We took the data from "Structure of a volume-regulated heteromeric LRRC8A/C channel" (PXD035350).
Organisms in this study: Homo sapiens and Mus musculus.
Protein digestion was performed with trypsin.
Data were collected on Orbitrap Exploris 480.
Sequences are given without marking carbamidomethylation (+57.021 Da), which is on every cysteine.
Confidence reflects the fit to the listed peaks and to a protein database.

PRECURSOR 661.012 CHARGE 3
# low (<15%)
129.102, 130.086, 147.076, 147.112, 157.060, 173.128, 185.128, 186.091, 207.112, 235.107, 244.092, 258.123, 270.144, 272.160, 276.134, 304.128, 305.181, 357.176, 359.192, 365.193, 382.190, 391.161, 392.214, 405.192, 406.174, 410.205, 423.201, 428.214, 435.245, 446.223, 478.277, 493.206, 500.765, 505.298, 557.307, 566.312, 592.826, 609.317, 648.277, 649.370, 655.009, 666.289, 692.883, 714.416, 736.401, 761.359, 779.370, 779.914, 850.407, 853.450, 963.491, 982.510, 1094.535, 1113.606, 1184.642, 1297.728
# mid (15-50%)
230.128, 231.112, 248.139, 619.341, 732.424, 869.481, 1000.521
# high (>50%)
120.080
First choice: QFFSSSLALMHINLSGTK, 99%
Calculated mass: 1980.0139 Da; Share of listed intensity explained: 81%; Cleavages seen: 15 of 17; Organism: Homo sapiens
What each peak is: F immonium (120.080) | y8 (869.481) | a2 (248.139) | y9 (1000.521) | y7 (732.424) | y6 (619.341) | y10 (1113.606) | y11 (1184.642) | y8++ (435.245) | b8-H2O (850.407) | b2-H2O (258.123) | y1 (147.112) | internal FS-CO (207.112) | y4 (392.214) | y1-H2O (129.102) | y3 (305.181) | y11++ (592.826) | b9-H2O (963.491) | y15++ (779.914) | b2 (276.134) | y1-NH3 (130.086) | internal FS (235.107) | y9++ (500.765) | y14++ (736.401) | internal SLA (272.160) | b7-H2O (779.370) | y5 (505.298) | internal SSLA (359.192) | b3-NH3 (406.174) | y13++ (692.883) | y10++ (557.307) | b10-H2O (1094.535) | internal LMH (382.190) | b6-H2O (666.289) | internal LA (185.128) | prec-H2O+++ (655.009) | y16++ (853.450) | y12++ (649.370) | b4-NH3 (493.206) | b3 (423.201) | internal HINL (478.277) | y9-H2O (982.510) | b3-H2O (405.192) | y7-H2O (714.416) | y12 (1297.728) | internal HIN (365.193)